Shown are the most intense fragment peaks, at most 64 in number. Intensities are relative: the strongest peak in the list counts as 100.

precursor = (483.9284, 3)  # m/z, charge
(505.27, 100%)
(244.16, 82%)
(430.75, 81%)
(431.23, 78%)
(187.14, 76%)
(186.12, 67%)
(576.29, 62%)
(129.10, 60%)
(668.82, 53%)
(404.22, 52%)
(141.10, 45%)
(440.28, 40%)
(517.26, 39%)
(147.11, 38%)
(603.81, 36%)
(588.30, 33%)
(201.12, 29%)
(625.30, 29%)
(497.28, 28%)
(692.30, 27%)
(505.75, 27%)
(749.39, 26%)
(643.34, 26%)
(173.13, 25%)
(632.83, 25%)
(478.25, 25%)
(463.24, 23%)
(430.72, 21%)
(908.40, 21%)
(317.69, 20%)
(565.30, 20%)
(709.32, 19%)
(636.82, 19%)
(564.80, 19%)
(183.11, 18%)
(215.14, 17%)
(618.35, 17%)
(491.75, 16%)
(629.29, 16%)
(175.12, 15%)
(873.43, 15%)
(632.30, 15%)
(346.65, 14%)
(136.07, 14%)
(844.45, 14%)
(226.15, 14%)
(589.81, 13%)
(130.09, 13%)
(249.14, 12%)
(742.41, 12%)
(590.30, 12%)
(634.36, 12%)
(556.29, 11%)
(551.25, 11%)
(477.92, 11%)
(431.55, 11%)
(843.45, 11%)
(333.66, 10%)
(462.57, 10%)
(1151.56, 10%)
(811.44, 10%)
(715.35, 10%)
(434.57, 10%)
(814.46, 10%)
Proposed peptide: [+57.0215]-KISSDLDGHPVPK [70%]; or K[+57.0215]ISSDLDGHPVPK [20%]
From protein: Transketolase (TKT, P29401)
Protein positions: 102-114
Precursor neutral mass: 1448.763 Da
Explained peaks (top candidate): 129.10 is y1-H2O, 130.09 is y1-NH3, 141.10 is b2-H2O²⁺, 147.11 is y1, 186.12 is b1, 226.15 is y2-H2O, 244.16 is y2, 317.69 is y6²⁺, 440.28 is y4, 477.92 is parent-H2O³⁺, 478.25 is parent-NH3³⁺, 505.75 is b9²⁺, 576.29 is y11²⁺, 588.30 is b5, 603.81 is b11²⁺, 632.83 is y12²⁺, 634.36 is y6, 749.39 is y7, 844.45 is y8-H2O, 873.43 is b8, 1151.56 is y11

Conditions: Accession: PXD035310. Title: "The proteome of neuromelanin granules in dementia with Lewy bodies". In terms of species, the sample is from Homo sapiens. The protease here was trypsin. Instrument: Orbitrap Fusion Lumos, HCD.